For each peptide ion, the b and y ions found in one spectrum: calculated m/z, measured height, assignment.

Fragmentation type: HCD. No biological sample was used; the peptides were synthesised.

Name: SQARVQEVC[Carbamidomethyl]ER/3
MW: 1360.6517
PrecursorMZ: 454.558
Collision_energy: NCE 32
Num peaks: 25
175.119 7 y1+
216.098 10 b2+
222.122 1 b4++
232.600 1 y3++
271.656 1 b5++
282.134 1 y4++
287.135 1 b3+
304.162 3 y2+
335.685 1 b6++
400.206 1 b7++
443.236 2 b4+
460.219 1 y7++
464.192 18 y3+
529.756 2 b9++
538.269 7 y8++
542.305 2 b5+
563.261 12 y4+
573.788 100 y9++
637.817 9 y10++
670.363 2 b6+
692.303 10 y5+
799.406 4 b7+
820.362 4 y6+
898.474 1 b8+
919.430 4 y7+

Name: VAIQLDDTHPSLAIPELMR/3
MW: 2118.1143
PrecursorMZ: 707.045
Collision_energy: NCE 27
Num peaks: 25
171.113 23 b2+
175.119 1 y1+
284.197 10 b3+
323.173 6 y5++
412.255 7 b4+
419.243 2 y3+
525.340 2 b5+
563.818 8 y10++
632.348 3 y11++
645.339 30 y5+
681.357 2 b13++
682.871 8 y12++
740.385 8 y13++
758.423 5 y6+
797.898 39 y14++
829.460 7 y7+
854.440 100 y15++
918.470 63 y16++
942.544 3 y8+
975.012 41 y17++
993.500 2 b9+
1010.530 20 y18++
1029.576 4 y9+
1126.629 31 y10+
1263.688 1 y11+

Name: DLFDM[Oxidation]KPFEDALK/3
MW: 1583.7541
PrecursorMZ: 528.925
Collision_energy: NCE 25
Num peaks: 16
147.113 3 y1+
229.118 14 b2+
260.197 1 y2+
331.234 2 y3+
376.187 1 b3+
410.216 1 y7++
446.261 1 y4+
474.263 2 y8++
547.781 11 y9++
575.304 1 y5+
605.295 25 y10++
678.829 100 y11++
722.372 1 y6+
735.371 3 y12++
819.425 10 y7+
947.520 2 y8+

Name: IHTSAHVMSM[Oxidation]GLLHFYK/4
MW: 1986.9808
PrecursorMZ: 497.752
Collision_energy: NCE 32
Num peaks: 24
147.113 71 y1+
251.150 100 b2+
297.655 36 y4++
310.176 62 y2+
324.167 59 b6++
352.198 8 b3+
373.701 11 b7++
457.245 63 y3+
493.581 9 y12+++
510.267 28 b5+
512.768 8 y8++
556.284 14 y9++
579.953 12 y15+++
584.766 61 b11++
594.303 75 y4+
621.804 15 y10++
625.640 13 y16+++
641.308 13 b12++
647.326 31 b6+
671.338 11 y11++
707.388 66 y5+
820.472 10 y6+
877.493 45 y7+
1111.560 25 y9+

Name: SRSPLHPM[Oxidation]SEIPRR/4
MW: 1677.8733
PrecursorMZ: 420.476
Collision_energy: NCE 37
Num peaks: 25
175.119 33 y1+
214.616 1 b4++
214.640 7 y3++
244.140 11 b2+
271.182 23 y4++
331.172 24 b3+
331.220 1 y2+
334.511 7 y8+++
335.703 10 y5++
339.688 8 b6++
379.219 27 y6++
388.214 1 b7++
428.225 3 b4+
428.273 16 y3+
452.737 8 y7++
461.732 3 b8++
501.263 14 y8++
502.261 2 b13+++
505.248 2 b9++
541.309 100 b5+
569.769 2 b10++
626.335 1 y10++
670.399 3 y5+
678.368 24 b6+
757.432 7 y6+

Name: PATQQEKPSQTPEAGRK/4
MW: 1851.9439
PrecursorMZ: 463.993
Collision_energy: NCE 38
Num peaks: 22
147.113 9 y1+
169.097 29 b2+
216.140 5 y4++
270.145 15 b3+
303.214 2 y2+
329.188 42 y6++
360.235 16 y3+
398.203 19 b4+
431.272 63 y4+
440.730 3 b8++
484.246 16 b9++
526.262 14 b5+
535.783 4 y10++
548.275 2 b10++
560.315 53 y5+
655.305 18 b6+
657.368 100 y6+
758.416 7 y7+
783.400 7 b7+
886.474 2 y8+
973.506 2 y9+
1070.559 3 y10+

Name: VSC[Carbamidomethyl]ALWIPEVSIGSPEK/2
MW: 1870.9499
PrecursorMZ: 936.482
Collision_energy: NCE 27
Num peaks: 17
147.113 2 y1+
347.138 4 b3+
373.208 7 y3+
418.175 10 b4+
460.240 2 y4+
517.262 7 y5+
531.260 16 b5+
630.346 2 y6+
717.339 19 b6+
816.446 5 y8+
830.423 13 b7+
927.476 4 b8+
1042.542 100 y10+
1155.626 30 y11+
1341.705 30 y12+
1454.789 7 y13+
1525.826 3 y14+

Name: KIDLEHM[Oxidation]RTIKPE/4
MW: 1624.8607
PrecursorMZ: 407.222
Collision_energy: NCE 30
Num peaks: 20
148.060 11 y1+
245.113 100 y2+
343.183 19 y8+++
368.703 4 b6++
372.224 8 y6++
373.208 9 y3+
423.892 28 y10+++
445.742 28 y7++
462.234 48 y11+++
470.297 10 b4+
493.610 4 b12+++
499.929 62 y12+++
514.271 58 y8++
570.795 10 b9++
578.793 24 y9++
599.340 4 b5+
627.337 9 b10++
635.335 27 y10++
692.848 54 y11++
1140.583 5 b9+

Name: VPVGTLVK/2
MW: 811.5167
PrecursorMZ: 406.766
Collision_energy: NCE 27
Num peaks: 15
147.113 5 y1+
197.128 9 b2+
246.181 2 y2+
296.197 1 b3+
308.705 1 y6++
353.218 1 b4+
357.231 100 y7++
359.265 1 y3+
454.266 1 b5+
460.313 1 y4+
517.334 16 y5+
567.350 3 b6+
616.403 15 y6+
666.419 1 b7+
713.456 13 y7+

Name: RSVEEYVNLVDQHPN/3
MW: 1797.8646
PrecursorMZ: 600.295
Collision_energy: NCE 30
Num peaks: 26
133.061 9 y1+
230.114 19 y2+
248.119 2 y4++
301.151 2 b5++
343.209 3 b3+
355.167 4 y6++
367.172 13 y3+
382.682 9 b6++
411.709 3 y7++
432.217 9 b7++
468.730 1 y8++
472.251 8 b4+
489.238 5 b8++
495.231 16 y4+
545.780 14 b9++
595.314 1 b10++
601.294 69 b5+
610.258 63 y5+
709.326 63 y6+
764.357 100 b6+
822.410 14 y7+
863.426 38 b7+
936.453 26 y8+
977.469 52 b8+
1035.522 1 y9+
1090.553 12 b9+

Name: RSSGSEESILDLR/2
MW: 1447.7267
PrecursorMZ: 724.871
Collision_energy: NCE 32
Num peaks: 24
175.119 10 y1+
244.140 1 b2+
288.203 100 y2+
331.172 1 b3+
403.230 1 y3+
410.675 1 b8++
475.226 1 b5+
516.314 1 y4+
523.759 1 b10++
581.273 1 b11++
604.269 3 b6+
629.398 1 y5+
637.815 1 b12++
733.311 4 b7+
820.343 3 b8+
845.473 2 y7+
933.427 3 b9+
1046.511 2 b10+
1061.547 1 y9+
1118.569 1 y10+
1161.538 49 b11+
1205.601 1 y11+
1274.622 2 b12+
1292.633 3 y12+

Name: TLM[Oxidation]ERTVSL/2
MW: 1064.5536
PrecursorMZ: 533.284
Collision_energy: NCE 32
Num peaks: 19
132.102 22 y1+
215.139 26 b2+
219.134 49 y2+
318.202 1 y3+
324.163 3 b5++
362.174 2 b3+
374.687 6 b6++
424.221 1 b7++
426.218 1 y7++
467.737 2 b8++
482.760 2 y8++
575.351 10 y5+
647.318 7 b5+
704.394 32 y6+
748.366 17 b6+
847.434 26 b7+
851.429 100 y7+
934.466 12 b8+
964.513 4 y8+